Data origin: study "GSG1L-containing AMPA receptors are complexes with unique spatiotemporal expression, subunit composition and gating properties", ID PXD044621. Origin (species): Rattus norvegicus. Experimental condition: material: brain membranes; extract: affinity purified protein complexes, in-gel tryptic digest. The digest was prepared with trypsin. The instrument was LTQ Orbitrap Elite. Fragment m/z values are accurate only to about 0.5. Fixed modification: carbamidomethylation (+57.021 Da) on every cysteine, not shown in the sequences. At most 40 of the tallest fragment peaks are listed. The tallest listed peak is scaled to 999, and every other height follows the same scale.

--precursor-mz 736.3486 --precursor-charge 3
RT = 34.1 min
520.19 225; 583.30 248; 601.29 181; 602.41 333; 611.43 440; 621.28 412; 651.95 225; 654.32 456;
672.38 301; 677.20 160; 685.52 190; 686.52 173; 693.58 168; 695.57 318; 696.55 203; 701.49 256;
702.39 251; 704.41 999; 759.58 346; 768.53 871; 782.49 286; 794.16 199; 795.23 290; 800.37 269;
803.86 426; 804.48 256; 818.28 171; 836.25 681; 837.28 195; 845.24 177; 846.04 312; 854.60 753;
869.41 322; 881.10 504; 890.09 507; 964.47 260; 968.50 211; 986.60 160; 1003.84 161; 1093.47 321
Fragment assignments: 704.41 y12++; 768.53 y14++; 854.60 y16++; 836.25 y7+; 890.09 y17++; 654.32 b7-H2O+; 611.43 y10++; 803.86 y15++; 621.28 y5+; 1093.47 y9+; 672.38 b7+; 782.49 b9-H2O+; 800.37 b9+; 964.47 y8+; 583.30 b6-H2O+; 520.19 y4+; 651.95 y11-H2O++; 968.50 b11-H2O+; 794.16 b16++; 837.28 y7+ isotope; 601.29 b6+; 1003.84 y19++; 986.60 b11+
Putative peptide: LSEVATAGASVQEQNTTDEEK, probability 0.99
Formula: C89H147N25O40; Monoisotopic mass: 2206.0237 Da; Error: +0.1 ppm; Share of listed intensity explained: 66%; Bond coverage: 12 of 20; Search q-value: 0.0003